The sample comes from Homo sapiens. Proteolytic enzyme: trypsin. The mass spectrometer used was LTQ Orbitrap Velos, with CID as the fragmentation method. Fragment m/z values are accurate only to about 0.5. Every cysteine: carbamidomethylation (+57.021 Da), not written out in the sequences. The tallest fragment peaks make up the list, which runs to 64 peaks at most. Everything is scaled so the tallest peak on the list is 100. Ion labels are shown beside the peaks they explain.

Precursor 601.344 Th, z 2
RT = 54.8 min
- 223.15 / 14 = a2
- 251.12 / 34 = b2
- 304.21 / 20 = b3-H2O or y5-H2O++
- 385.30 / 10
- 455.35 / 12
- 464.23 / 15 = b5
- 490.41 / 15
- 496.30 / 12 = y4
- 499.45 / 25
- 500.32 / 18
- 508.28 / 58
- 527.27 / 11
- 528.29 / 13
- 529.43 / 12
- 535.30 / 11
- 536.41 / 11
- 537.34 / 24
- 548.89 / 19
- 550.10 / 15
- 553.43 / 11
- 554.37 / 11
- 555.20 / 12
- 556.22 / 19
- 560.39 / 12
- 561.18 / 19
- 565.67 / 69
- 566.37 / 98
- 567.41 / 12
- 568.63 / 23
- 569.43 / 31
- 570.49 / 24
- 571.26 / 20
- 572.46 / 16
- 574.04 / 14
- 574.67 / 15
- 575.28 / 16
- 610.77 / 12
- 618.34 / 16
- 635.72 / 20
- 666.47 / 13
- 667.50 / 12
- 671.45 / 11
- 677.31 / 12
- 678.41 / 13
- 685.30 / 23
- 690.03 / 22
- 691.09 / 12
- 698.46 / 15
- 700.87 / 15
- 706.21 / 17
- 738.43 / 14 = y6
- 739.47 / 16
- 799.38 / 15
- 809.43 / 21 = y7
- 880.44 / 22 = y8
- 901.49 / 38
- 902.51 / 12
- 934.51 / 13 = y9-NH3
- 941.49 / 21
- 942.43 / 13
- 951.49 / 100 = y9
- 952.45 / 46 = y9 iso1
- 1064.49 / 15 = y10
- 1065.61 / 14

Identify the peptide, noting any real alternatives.
HLAAALENLNK[+8.0142] - firm